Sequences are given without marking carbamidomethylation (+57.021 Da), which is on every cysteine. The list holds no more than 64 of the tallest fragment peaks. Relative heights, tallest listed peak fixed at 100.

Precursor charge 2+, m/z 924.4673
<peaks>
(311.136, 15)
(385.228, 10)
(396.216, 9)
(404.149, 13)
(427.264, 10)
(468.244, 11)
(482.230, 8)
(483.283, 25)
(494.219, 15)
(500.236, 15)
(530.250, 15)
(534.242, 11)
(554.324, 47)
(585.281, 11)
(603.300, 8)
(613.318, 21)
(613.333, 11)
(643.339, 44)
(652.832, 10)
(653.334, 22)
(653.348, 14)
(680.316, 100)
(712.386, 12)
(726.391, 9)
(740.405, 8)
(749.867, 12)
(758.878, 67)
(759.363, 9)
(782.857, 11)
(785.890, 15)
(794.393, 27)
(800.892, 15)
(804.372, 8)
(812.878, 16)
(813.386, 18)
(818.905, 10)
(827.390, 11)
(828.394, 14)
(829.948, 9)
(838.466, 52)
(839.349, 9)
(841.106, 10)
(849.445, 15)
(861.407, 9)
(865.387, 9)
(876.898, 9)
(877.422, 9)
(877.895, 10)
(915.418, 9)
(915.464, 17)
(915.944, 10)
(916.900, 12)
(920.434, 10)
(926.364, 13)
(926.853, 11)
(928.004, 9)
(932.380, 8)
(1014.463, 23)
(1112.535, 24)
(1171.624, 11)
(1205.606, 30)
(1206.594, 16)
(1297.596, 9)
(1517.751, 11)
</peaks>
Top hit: IFAPDVPQMHVIDHTK
Assignment confidence: 0.99
PTMs: none
Molecular formula: C84H130N22O23S
Error: -10.8 ppm
Matched intensity: 30%
Bonds covered: 10 of 15
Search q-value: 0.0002
Measured neutral mass: 1846.920 Da
Peak labels: 500.236 y4 | 613.333 y5 | 712.386 y6 | 849.445 y7 | 1205.606 y10 | 603.300 y10++ | 652.832 y11++ | 758.878 y13++ | 794.393 y14++ | 643.339 b6 | 740.405 b7 | 800.892 b14++ | 482.230 y4-H2O | 749.867 y13-H2O++ | 785.890 y14-NH3++ | 915.464 p-H2O++ | 915.944 p-NH3++

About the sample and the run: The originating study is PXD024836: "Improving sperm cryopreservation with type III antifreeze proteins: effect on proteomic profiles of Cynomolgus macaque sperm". The digesting enzyme was trypsin. The mass spectrometer was timsTOF Pro.